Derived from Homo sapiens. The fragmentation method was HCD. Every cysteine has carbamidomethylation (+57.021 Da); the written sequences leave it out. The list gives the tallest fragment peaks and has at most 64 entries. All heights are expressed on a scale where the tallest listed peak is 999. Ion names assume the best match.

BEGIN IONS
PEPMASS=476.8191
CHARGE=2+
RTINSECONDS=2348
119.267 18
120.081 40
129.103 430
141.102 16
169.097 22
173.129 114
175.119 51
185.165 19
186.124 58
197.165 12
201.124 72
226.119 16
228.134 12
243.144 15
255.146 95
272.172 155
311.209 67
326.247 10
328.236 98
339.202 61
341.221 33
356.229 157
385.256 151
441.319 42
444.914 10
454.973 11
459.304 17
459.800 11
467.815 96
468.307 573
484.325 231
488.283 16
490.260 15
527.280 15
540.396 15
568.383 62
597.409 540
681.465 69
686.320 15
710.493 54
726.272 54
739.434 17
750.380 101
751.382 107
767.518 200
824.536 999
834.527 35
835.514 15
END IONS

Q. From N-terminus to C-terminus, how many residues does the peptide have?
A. 9 residues in total.

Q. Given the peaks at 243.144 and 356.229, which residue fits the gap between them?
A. The peaks are 113.085 apart, matching leucine or isoleucine (L/I) with residue mass 113.084.

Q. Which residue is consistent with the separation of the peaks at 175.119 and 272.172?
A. Delta = 97.053; match: proline (P) (residue mass 97.053).

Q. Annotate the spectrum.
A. b2-NH3 = 169.097; y1 = 175.119; b2 = 186.124; b3-NH3 = 226.119; int. GGI = 228.134; b3 = 243.144; y2-NH3 = 255.146; y2 = 272.172; int. ILV = 326.247; a4 = 328.236; b4-NH3 = 339.202; int. GGIL = 341.221; b4 = 356.229; y3 = 385.256; prec-H2O²⁺ = 467.815; prec-NH3²⁺ = 468.307; y4 = 484.325; b6 = 568.383; y5 = 597.409; b7 = 681.465; y6 = 710.493; y7 = 767.518; y8 = 824.536

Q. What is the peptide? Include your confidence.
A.
1) KGGILVIPR	very strong, 99%

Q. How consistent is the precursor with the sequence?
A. The calculated m/z comes out at 476.8187, for an error of +0.7 ppm.

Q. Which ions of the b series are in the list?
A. b2, b3, b4, b6 and b7.

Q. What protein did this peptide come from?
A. C-type lectin domain family 3 member A (CLEC3A, O75596), residues 98 to 106.

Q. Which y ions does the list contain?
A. y1, y2, y3, y4, y5, y6, y7 and y8.